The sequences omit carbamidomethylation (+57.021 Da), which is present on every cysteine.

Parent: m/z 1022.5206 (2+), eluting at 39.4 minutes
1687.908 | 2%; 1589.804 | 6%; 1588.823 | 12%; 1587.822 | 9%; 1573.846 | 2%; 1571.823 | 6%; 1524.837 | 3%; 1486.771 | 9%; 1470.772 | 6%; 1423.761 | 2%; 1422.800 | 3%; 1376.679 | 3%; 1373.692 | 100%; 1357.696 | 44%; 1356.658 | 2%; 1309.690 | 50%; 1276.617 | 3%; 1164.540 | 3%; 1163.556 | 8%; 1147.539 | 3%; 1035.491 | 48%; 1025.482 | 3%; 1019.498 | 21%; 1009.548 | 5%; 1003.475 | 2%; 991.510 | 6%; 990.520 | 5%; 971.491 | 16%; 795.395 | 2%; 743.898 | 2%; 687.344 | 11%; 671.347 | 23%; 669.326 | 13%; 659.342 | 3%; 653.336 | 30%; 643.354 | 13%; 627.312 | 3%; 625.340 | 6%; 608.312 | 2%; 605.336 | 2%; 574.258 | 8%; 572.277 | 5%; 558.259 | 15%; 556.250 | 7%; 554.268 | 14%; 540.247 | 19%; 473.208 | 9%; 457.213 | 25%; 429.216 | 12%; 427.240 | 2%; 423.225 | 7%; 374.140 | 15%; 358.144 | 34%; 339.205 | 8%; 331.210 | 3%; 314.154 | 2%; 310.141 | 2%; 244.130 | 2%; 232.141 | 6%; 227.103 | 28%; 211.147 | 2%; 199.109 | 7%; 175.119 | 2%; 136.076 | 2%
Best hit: PEMVTLPLQPSSTM(+15.99)GQVGR
Confidence in the match: confident
Calculated monoisotopic mass: 2043.0129 Da | Precursor error: +6.7 ppm | Share of listed intensity explained: 69% | Bond coverage: 10 of 18 | Taxon: Homo sapiens
Assigned peaks: y1 175.119, a2 199.109, int(LP) 211.147, b2 227.103, y2 232.141, y3 331.210, int(PLQ) 339.205, b3 358.144, a4 429.216, b4 457.213, b5-H2O 540.247, b5 558.259, a6 643.354, b6-H2O 653.336, b6 671.347, y13++ 687.344, y14++ 743.898, y10-CH4SO 971.491, parent-CH4SO++ 990.520, b9 1009.548, y10 1035.491, y11 1163.556, y13-CH4SO 1309.690, y13-NH3 1356.658, y13 1373.692, y14 1486.771, y15 1587.822, y15 iso1 1588.823

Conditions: Material from Homo sapiens was analysed. Fragmented using HCD.